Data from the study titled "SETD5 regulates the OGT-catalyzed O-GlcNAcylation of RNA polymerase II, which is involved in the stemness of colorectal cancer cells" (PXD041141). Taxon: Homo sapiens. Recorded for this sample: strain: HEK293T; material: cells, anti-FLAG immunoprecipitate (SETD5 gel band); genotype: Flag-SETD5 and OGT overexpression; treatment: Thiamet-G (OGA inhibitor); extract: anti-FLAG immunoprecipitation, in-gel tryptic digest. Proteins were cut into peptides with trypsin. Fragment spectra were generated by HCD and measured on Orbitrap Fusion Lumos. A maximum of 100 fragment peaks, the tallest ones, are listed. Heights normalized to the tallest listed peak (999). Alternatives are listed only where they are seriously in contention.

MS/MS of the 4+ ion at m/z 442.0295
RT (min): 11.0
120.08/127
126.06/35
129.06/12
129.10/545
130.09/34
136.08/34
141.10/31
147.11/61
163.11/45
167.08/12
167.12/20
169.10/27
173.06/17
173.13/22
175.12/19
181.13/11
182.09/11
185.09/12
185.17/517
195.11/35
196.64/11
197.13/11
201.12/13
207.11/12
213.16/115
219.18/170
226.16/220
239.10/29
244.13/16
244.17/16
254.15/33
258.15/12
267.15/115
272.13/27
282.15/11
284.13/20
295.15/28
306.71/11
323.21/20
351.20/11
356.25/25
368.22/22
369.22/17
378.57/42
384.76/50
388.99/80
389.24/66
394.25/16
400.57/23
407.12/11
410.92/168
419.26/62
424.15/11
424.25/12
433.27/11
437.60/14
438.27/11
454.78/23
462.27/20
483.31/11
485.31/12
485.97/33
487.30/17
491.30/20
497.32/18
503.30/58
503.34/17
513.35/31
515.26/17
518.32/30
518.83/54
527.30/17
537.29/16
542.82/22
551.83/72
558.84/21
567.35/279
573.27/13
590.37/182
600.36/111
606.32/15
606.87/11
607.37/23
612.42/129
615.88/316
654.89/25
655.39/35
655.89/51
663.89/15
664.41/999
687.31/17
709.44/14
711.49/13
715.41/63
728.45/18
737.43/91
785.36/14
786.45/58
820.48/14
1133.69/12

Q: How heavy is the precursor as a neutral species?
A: Mass (neutral) 1764.089 Da, computed as (m/z − 1.00728) × 4.

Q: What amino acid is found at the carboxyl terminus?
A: K, that is, lysine.

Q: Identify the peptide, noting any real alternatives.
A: LVPKPPPAKPSRPRPK (99%)

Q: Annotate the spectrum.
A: 129.10 -> y1-H2O, 130.09 -> y1-NH3, 141.10 -> int. PA-CO, 147.11 -> y1, 167.08 -> int. PS-H2O, 167.12 -> int. PP-CO, 169.10 -> int. PA, 185.09 -> int. PS, 185.17 -> a2, 195.11 -> int. PP, 197.13 -> int. VP, 213.16 -> b2, 226.16 -> y2-H2O, 244.17 -> y2, 323.21 -> int. PKP, 378.57 -> y10³⁺, 388.99 -> y14⁴⁺, 389.24 -> y14⁴⁺ 13C, 394.25 -> int. PPAK, 410.92 -> y11³⁺, 419.26 -> y7²⁺, 483.31 -> y8²⁺, 485.97 -> y13³⁺, 491.30 -> int. PPPAK, 497.32 -> y4, 518.32 -> y14³⁺, 518.83 -> y9²⁺, 558.84 -> y10-NH3²⁺, 567.35 -> y10²⁺, 606.87 -> y11-H2O²⁺, 607.37 -> y11-NH3²⁺, 615.88 -> y11²⁺, 655.39 -> y12-H2O²⁺, 655.89 -> y12-NH3²⁺, 664.41 -> y12²⁺, 728.45 -> y13²⁺, 820.48 -> y7-NH3, 1133.69 -> y10